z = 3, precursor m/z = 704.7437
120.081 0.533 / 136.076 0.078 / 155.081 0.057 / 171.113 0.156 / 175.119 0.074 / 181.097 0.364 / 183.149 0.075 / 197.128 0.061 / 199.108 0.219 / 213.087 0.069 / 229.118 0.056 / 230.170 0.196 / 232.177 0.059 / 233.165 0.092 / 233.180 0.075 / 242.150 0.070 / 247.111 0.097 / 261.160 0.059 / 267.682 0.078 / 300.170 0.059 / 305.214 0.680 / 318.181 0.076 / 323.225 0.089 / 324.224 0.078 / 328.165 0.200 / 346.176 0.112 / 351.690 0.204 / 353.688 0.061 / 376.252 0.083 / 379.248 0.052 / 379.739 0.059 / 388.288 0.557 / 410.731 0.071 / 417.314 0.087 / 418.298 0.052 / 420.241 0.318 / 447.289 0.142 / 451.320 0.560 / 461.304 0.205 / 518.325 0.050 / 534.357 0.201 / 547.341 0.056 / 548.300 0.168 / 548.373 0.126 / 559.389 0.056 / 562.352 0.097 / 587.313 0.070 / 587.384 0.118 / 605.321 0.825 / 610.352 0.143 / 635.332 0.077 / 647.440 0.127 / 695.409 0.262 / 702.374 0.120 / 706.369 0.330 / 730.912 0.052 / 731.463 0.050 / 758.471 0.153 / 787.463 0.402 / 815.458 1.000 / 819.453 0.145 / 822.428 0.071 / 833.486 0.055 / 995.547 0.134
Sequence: [TMTpro]-DQGPLPTFLQLM[Oxidation]K[TMTpro], 0.90
Elemental formula: C84[13C]14H160N18[15N]4O26S
Calculated mass: 2111.1946 Da
Share of listed intensity explained: 49%
Backbone bonds with an ion: 6 of 12
Protein's organism: Rattus norvegicus
Identified fragments: 120.08: imm. F | 305.21: cleaved tag | 328.17: internal PTF-H2O | 346.18: internal PTF | 420.24: b1 | 451.32: y1 | 534.36: y2-CH4SO | 548.30: b2 | 587.31: b3-H2O | 605.32: b3 | 647.44: y3-CH4SO | 702.37: b4 | 787.46: a5 | 815.46: b5 | 995.55: b7-H2O

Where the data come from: The specimen is from Rattus norvegicus. Sample conditions: material: whole brain. Proteolysis: trypsin. Instrument and fragmentation method: Orbitrap Fusion, HCD.